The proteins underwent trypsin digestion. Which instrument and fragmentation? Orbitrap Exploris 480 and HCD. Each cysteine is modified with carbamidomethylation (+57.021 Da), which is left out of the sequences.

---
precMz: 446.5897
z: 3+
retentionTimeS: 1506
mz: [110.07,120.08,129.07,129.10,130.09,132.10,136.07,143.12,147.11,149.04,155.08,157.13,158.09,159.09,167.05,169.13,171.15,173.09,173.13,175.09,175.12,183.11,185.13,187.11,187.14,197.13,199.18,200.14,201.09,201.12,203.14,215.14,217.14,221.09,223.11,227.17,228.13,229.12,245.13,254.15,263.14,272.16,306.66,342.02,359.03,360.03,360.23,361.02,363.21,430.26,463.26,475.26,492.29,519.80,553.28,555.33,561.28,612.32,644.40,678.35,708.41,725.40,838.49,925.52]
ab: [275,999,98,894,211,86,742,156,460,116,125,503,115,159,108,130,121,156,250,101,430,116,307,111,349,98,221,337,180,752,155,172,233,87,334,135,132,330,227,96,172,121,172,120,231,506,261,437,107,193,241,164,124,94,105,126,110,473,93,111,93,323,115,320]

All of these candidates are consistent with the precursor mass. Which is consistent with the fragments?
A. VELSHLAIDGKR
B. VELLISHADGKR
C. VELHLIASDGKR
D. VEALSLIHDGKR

Result: D, VEALSLIHDGKR.

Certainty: 0.99
Peak labels: 110.07 (imm(H)), 158.09 (y1-17), 175.12 (y1), 201.12 (a2), 229.12 (b2), 306.66 (y5^2+), 360.23 (y3), 363.21 (y6^2+), 463.26 (y8^2+), 475.26 (y4), 519.80 (y9^2+), 555.33 (y10^2+), 612.32 (y5), 725.40 (y6), 838.49 (y7), 925.52 (y8)